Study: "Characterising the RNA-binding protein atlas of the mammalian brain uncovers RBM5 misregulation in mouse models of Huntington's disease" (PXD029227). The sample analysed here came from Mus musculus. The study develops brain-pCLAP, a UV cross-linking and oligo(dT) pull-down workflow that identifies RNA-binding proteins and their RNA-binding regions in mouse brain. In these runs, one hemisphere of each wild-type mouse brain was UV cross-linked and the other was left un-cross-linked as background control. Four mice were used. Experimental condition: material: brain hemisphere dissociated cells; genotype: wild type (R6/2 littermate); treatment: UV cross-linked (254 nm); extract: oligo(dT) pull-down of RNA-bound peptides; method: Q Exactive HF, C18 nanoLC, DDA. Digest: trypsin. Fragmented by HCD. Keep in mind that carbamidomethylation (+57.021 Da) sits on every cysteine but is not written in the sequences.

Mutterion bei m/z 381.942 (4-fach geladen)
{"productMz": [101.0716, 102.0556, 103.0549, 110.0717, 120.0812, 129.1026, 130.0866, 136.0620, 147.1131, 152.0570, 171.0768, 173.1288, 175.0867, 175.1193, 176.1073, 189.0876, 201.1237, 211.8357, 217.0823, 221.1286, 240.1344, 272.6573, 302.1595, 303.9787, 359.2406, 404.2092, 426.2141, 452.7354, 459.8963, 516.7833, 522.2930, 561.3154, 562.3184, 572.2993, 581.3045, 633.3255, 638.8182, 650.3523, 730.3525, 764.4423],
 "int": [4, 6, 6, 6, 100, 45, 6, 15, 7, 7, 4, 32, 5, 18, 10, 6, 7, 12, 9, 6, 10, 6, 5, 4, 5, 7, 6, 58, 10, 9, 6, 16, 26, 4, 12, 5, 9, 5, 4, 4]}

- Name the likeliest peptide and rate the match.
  {"FTDEKPVDRFDR": "99%"}

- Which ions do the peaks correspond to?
    120.08 Imm-F
  452.74 y7^2
  175.12 y1
  581.30 y9^2
  459.90 y11^3
  516.78 y8^2
  217.08 int TD
  638.82 y10^2
  404.21 y6^2
  221.13 a2
  426.21 y10^3
  102.06 Imm-E
  189.09 int TD-CO
  302.16 y7^3
  572.30 y9-H2O^2
  730.35 int PVDRFD

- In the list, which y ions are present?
  y1, y6, y7, y8, y9, y10 and y11.

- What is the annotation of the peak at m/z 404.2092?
  That's y6^2 at m/z 404.2092, in other words the last 6 residues (VDRFDR), charge 2+.

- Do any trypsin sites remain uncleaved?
  1 in total, after R9.